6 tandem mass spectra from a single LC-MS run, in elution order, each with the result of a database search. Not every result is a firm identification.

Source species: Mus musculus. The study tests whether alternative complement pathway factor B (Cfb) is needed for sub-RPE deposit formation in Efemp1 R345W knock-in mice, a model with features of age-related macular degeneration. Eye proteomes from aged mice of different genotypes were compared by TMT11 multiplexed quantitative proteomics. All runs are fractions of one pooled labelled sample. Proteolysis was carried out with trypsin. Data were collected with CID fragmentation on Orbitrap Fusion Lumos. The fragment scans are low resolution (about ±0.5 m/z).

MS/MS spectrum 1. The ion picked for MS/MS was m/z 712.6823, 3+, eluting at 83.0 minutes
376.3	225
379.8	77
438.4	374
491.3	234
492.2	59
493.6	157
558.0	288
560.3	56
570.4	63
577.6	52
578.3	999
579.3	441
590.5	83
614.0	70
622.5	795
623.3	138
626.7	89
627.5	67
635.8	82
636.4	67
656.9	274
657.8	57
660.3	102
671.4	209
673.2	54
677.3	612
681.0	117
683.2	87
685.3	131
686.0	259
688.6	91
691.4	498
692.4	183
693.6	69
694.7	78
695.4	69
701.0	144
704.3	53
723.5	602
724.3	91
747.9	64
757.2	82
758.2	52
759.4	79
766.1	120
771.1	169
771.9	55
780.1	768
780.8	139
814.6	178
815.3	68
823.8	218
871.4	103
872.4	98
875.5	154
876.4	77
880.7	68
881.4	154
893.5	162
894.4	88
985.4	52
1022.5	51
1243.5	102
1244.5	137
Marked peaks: 376.3 -> y1 +K[TMT6plex], 491.3 -> y2 +D, 578.3 -> y3 +S, 691.4 -> y4 +I, 893.5 -> y5 +W[Oxidation], 1022.5 -> y6 +E, 379.8 -> b4++, 871.4 -> b5 +I, 985.4 -> b6 +N, 493.6 -> b6++, 558.0 -> b7++ +E, 1243.5 -> b8 +E, 622.5 -> b8++, 723.5 -> b9++ +W[Oxidation], 780.1 -> b10++ +I, 823.8 -> b11++ +S, 560.3 -> y3-H2O, 875.5 -> y5-H2O, 681.0 -> y9-H2O++, 492.2 -> y2 13C, 579.3 -> y3 13C, 692.4 -> y4 13C, 894.4 -> y5 13C
Assignment: [TMT6plex]-M[Oxidation]HEDINEEW[Oxidation]ISDK[TMT6plex], 0.85 or [TMT6plex]-MH[Oxidation]EDINEEW[Oxidation]ISDK[TMT6plex], 0.05
The site of the modification is ambiguous.
Mods: a TMT 6/10/11-plex tag on the N-terminus, oxidation on M1, oxidation on W9 and a TMT 6/10/11-plex tag on K13 | Elemental formula: C86[13C]8H144N20[15N]2O32S | Mass error: +0.2 ppm | Backbone bonds with an ion: 9 of 12 | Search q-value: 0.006 | Stretches of unproven order: M1-D4

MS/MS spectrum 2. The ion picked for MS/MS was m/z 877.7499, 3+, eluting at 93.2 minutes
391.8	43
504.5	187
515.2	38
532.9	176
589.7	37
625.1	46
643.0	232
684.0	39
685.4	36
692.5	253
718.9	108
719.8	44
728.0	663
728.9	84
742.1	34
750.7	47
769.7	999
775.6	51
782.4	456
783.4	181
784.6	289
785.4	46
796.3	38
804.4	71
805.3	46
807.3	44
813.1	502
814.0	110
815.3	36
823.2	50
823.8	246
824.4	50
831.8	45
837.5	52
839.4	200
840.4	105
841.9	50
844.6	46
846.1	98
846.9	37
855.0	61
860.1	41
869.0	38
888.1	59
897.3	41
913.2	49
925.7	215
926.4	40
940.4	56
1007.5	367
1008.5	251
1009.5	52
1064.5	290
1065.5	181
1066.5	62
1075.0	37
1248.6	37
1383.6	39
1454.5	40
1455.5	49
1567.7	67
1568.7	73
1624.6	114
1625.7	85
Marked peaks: 515.2 -> y5, 685.4 -> y7 +P[Oxidation]G, 782.4 -> y8 +P, 391.8 -> y8++, 839.4 -> y9 +G, 1007.5 -> y11 +PA, 504.5 -> y11++, 1064.5 -> y12 +G, 532.9 -> y12++, 1248.6 -> y14 +AL, 625.1 -> y14++, 940.4 -> b6, 643.0 -> b9++ +TNE, 1383.6 -> b10 +V, 692.5 -> b10++, 1454.5 -> b11 +A, 728.0 -> b11++, 1567.7 -> b12 +L, 784.6 -> b12++, 1624.6 -> b13 +G, 813.1 -> b13++, 925.7 -> b16++ +PAG, 837.5 -> y18-H2O++, 888.1 -> b15-H2O++, 783.4 -> y8 13C, 840.4 -> y9 13C, 1008.5 -> y11 13C, 1065.5 -> y12 13C, 1568.7 -> b12 13C, 1625.7 -> b13 13C
Assignment: [TMT6plex]-SC[Carbamidomethyl]SC[Carbamidomethyl]SETNEVALGPAGPP[Oxidation]GGP[Oxidation]GLR, 0.35

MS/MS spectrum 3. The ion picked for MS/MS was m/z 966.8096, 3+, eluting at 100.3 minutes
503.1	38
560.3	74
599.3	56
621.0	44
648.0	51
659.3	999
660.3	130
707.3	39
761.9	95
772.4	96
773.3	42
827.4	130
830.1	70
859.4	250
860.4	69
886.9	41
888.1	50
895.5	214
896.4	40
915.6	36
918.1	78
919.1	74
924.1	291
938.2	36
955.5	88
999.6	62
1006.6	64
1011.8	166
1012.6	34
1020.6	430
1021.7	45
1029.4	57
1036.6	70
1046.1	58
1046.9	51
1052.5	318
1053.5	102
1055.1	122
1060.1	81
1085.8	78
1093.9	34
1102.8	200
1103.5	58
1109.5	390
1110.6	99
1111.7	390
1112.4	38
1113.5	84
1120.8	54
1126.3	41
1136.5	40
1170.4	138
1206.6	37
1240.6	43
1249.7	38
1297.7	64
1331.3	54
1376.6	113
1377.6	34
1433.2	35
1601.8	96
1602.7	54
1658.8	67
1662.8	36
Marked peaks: 659.3 -> y6, 772.4 -> y7 +I, 859.4 -> y8 +S, 1029.4 -> y10 +GL, 1240.6 -> y12 +PN, 1297.7 -> y13 +G, 761.9 -> y15++ +PQ, 895.5 -> y18++ +PP[Oxidation]G, 924.1 -> y19++ +G, 1036.6 -> y21++ +PQ, 1170.4 -> y24++ +PP[Oxidation]G, 503.1 -> b3 +[TMT6plex]-GDT, 560.3 -> b4 +G, 827.4 -> b7 +PP[Oxidation]G, 1052.5 -> b9 +PQ, 1109.5 -> b10 +G, 1206.6 -> b11 +P, 1376.6 -> b13 +P[Oxidation]G, 1601.8 -> b15 +PQ, 1658.8 -> b16 +G, 830.1 -> b16++, 1020.6 -> b20++, 1055.1 -> b21-H2O++, 1111.7 -> b22-H2O++, 660.3 -> y6 13C, 773.3 -> y7 13C, 860.4 -> y8 13C, 1053.5 -> b9 13C, 1110.6 -> b10 13C, 1377.6 -> b13 13C, 1602.7 -> b15 13C
Assignment: [TMT6plex]-GDTGPP[Oxidation]GPQGPP[Oxidation]GPQGPNGLSIP[Oxidation]GEQGR, 0.60 or [TMT6plex]-GDTGP[Oxidation]PGPQGPP[Oxidation]GPQGPNGLSIP[Oxidation]GEQGR, 0.10
The site of the modification is ambiguous.

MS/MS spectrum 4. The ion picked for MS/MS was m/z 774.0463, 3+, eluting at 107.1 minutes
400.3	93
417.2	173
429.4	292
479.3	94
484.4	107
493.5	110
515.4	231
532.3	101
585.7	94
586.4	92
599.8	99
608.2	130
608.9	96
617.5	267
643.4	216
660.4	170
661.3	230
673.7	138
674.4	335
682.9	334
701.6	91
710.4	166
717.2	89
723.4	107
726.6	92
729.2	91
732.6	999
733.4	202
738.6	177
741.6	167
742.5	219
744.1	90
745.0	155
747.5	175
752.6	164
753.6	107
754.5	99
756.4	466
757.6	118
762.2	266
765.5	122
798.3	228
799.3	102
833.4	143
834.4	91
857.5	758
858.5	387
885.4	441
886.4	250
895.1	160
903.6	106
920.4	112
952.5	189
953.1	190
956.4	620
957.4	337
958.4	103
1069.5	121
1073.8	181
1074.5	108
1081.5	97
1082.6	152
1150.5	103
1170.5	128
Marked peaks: 417.2 -> y3 +IER, 532.3 -> y4 +D, 661.3 -> y5 +E, 798.3 -> y6 +H, 885.4 -> y7 +S, 956.4 -> y8 +A, 1069.5 -> y9 +I, 1170.5 -> y10 +T, 903.6 -> y15++, 400.3 -> b2 +[TMT6plex]-AV, 643.4 -> b4 +DQ, 833.4 -> b5 +W[Trp->Kynurenin], 920.4 -> b6 +S, 1150.5 -> b8 +TE, 682.9 -> b10++ +TI, 1073.8 -> b17++, 799.3 -> y6 13C, 834.4 -> b5 13C, 886.4 -> y7 13C, 957.4 -> y8 13C
Assignment: [TMT6plex]-AVDQW[Trp->Kynurenin]STETIASHEDIER, 0.90
Mods: a TMT 6/10/11-plex tag on the N-terminus and oxidation to kynurenine on W5 | Elemental formula: C95[13C]4H155N26[15N]O37 | Mass error: -0.5 ppm | Backbone bonds with an ion: 14 of 17 | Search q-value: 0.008 | Stretches of unproven order: A1-V2, T7-E8, I16-E17

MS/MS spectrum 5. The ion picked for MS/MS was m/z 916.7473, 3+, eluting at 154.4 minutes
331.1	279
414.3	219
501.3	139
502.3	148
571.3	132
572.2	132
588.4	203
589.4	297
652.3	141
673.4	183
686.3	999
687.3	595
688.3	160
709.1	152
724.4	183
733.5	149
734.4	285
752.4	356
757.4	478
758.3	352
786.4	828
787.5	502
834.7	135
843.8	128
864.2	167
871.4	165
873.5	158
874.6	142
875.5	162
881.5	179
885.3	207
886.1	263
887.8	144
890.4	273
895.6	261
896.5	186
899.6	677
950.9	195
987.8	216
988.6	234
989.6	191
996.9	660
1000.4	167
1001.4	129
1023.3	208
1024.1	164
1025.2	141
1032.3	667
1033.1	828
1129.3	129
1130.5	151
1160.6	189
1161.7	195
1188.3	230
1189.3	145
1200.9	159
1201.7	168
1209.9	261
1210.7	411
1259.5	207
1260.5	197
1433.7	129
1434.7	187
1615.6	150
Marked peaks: 331.1 -> y3 +PQS, 589.4 -> y5 +EE, 686.3 -> y6 +P, 757.4 -> y7 +A, 1000.4 -> y10 +GGE, 673.4 -> b4, 786.4 -> b5 +L, 988.6 -> b6 +W[Oxidation], 1160.6 -> b8 +TA, 1433.7 -> b11 +DSA, 996.9 -> b17++, 1032.3 -> b18++ +A, 571.3 -> y5-H2O, 787.5 -> b5 13C, 1001.4 -> y10 13C
Assignment: [TMT6plex]-DNLTLW[Oxidation]TADSAGEEGGEAPEEPQS, 0.85
Mods: a TMT 6/10/11-plex tag on the N-terminus and oxidation on W6 | Elemental formula: C112[13C]4H175N28[15N]O48 | Mass error: -1.7 ppm | Backbone bonds with an ion: 10 of 23 | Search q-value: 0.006 | Stretches of unproven order: D1-T4, T7-A8, D9-A11, G12-E14, G15-E17, P22-S24

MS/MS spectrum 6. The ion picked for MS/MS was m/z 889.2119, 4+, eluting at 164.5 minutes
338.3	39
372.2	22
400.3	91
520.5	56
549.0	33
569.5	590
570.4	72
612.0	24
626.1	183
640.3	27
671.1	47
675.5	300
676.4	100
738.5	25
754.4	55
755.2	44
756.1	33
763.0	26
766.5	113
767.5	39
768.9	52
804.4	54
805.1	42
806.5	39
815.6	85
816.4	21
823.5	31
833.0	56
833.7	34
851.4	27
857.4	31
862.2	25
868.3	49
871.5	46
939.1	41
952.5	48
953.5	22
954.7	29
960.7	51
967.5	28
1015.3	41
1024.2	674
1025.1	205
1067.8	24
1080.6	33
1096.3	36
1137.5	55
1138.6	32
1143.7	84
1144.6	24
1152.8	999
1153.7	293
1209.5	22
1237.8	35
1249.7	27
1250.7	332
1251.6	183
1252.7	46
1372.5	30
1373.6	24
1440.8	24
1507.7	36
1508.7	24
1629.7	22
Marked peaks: 520.5 -> y8++, 549.0 -> y9++ +G, 671.1 -> y11++ +PM[Oxidation], 804.4 -> y14++ +PP[Oxidation]G, 833.0 -> y15++ +G, 939.1 -> y17++ +PD, 967.5 -> y18++ +G, 1024.2 -> y19++ +P[Oxidation], 1067.8 -> y20++ +S, 1152.8 -> y22++ +P[Oxidation]G, 1237.8 -> y24++ +GL, 400.3 -> b2 +[TMT6plex]-GI, 766.5 -> b6, 823.5 -> b7 +G, 952.5 -> b8 +E, 1080.6 -> b9 +Q, 1137.5 -> b10 +G, 569.5 -> b10++, 1250.7 -> b11 +L, 626.1 -> b11++, 1507.7 -> b14 +P[Oxidation]GS, 1143.7 -> y22-H2O++, 372.2 -> a2, 738.5 -> a6, 767.5 -> b6 13C, 953.5 -> b8 13C, 1138.6 -> b10 13C, 1251.6 -> b11 13C, 1508.7 -> b14 13C
Assignment: [TMT6plex]-GIP[Oxidation]GPVGEQGLP[Oxidation]GSP[Oxidation]GPDGPP[Oxidation]GPM[Oxidation]GPP[Oxidation]GLP[Oxidation]GLK[TMT6plex], 0.55 or [TMT6plex]-GIP[Oxidation]GPVGEQGLP[Oxidation]GSP[Oxidation]GPDGPP[Oxidation]GPM[Oxidation]GP[Oxidation]P[Oxidation]GLPGLK[TMT6plex], 0.05
The site of the modification is ambiguous.